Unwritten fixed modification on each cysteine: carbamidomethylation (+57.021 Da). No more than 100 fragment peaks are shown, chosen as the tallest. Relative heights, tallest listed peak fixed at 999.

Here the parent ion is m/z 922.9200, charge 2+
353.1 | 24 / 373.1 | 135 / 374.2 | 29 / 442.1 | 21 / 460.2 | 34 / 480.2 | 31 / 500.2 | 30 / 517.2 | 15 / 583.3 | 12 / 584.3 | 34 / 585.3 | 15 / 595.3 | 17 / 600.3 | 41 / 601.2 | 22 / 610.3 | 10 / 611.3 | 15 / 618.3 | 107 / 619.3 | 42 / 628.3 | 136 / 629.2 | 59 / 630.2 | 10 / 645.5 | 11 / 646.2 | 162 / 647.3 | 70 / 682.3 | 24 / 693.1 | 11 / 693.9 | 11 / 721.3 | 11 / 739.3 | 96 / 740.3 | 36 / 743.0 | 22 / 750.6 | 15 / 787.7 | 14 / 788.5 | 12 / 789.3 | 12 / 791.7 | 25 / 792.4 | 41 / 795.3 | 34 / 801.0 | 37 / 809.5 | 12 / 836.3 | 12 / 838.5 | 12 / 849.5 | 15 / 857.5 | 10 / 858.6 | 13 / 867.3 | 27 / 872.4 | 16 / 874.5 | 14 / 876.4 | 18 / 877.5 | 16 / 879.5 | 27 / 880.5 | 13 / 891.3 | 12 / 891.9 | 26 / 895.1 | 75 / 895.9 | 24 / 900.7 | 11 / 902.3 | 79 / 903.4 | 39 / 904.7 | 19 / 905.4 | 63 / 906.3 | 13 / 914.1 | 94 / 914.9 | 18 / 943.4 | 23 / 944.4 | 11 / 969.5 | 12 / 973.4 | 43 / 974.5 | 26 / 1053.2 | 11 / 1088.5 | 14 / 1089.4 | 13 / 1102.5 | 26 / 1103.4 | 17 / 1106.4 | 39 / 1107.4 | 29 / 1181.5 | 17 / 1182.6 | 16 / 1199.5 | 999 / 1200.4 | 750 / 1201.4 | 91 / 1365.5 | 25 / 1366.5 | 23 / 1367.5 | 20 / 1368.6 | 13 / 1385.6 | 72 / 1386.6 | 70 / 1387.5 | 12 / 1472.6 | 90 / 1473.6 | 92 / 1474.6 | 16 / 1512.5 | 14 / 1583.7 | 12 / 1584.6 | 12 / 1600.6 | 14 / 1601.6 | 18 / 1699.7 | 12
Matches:
  PFQSWPEAYGSDFWK: near certain, 99%
Modified residues: none
Molecular formula: C90H113N19O24
Theoretical neutral mass: 1843.8206 Da
Error: +2.6 ppm
Intensity explained: 73%
Bonds covered: 10 of 14
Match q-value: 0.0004
Stretches of unproven order: P1-F2, S11-D12, F13-K15
Peak identities:
- b3, 373.1
- b3 iso1, 374.2
- b4-18, 442.1
- b4, 460.2
- y3, 480.2
- y10(2+), 600.3
- a5, 618.3
- b5-18, 628.3
- b5, 646.2
- b5 iso1, 647.3
- y5, 682.3
- y6, 739.3
- y6 iso1, 740.3
- y13(2+), 801.0
- y7, 902.3
- y7 iso1, 903.4
- parent-18(2+), 914.1
- b8, 943.4
- b8 iso1, 944.4
- y8, 973.4
- y8 iso1, 974.5
- y9, 1102.5
- y9 iso1, 1103.4
- b9, 1106.4
- b9 iso1, 1107.4
- y10, 1199.5
- y10 iso1, 1200.4
- b12, 1365.5
- b12 iso1, 1366.5
- y11, 1385.6
- y11 iso1, 1386.6
- y12, 1472.6
- y12 iso1, 1473.6

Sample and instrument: The sample: run type: standard; material: synthetic tryptic peptide pool. Instrument used: Orbitrap Fusion ETD. Fragmentation used: CID. Fragments were measured at unit resolution, so match them within 0.5 m/z. No biological sample was used; the peptides were synthesised.